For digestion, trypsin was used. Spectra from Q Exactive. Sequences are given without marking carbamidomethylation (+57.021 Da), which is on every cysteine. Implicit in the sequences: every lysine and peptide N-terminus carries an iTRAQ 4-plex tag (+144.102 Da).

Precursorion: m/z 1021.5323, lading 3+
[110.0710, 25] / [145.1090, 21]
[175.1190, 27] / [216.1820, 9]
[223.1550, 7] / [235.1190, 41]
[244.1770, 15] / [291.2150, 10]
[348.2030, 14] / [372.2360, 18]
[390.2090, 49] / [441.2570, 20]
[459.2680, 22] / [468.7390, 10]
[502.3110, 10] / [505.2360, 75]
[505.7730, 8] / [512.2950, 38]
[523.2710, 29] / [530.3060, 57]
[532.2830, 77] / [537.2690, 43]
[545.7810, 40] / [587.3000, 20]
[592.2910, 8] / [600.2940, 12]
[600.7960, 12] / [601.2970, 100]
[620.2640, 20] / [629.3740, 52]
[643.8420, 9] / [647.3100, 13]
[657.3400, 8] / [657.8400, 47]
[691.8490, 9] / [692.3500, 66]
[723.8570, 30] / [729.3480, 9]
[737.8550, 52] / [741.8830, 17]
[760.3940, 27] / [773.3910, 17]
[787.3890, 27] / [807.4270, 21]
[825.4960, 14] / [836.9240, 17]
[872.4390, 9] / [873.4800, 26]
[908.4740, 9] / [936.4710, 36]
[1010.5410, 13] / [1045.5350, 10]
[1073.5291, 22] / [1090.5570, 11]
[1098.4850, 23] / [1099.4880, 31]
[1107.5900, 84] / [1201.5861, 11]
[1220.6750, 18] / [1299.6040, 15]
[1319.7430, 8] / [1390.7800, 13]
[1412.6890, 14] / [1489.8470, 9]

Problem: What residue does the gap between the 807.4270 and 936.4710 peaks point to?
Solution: Difference 129.0440, in line with glutamate (E) (residue mass 129.0426).

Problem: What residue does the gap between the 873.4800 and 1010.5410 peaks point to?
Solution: It works out to 137.0610, which fits histidine (H) (residue mass 137.0589).

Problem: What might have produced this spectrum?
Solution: KTCEEHQLCVVAVLPHILDTGAAGR (90%)

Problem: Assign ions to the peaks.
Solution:
601.2970: b(7)^2
1107.5900: y(11)
532.2830: y(6)
737.8550: b(9)^2
657.8400: b(8)^2
537.2690: b(6)^2
235.1190: PH internal
545.7810: y(11)-NH3^2
936.4710: b(5)
760.3940: y(8)
787.3890: b(10)^2
175.1190: y(1)
873.4800: y(9)
110.0710: immonium H
1073.5291: b(6)
145.1090: cleaved tag
807.4270: b(4)
1220.6750: y(12)
836.9240: b(11)^2
348.2030: LPH internal
647.3100: y(7)
1010.5410: y(10)
1390.7800: y(14)
1201.5861: b(7)
1090.5570: y(11)-NH3
468.7390: b(5)^2
1045.5350: a(6)
1489.8470: y(15)
872.4390: b(12)^2
908.4740: a(5)
729.3480: b(9)-NH3^2
1319.7430: y(13)
505.7730: y(10)^2
592.2910: b(7)-H2O^2

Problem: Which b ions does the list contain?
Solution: b4, b5, b6, b7, b8, b9, b10, b11 and b12.

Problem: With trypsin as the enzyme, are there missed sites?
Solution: It contains 1, located after K1.

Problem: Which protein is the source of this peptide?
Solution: Protein disulfide-isomerase A6 (Pdia6, Q922R8), residues 289 to 313.

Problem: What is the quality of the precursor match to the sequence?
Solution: Calc. m/z 1021.5421, error -9.6 ppm.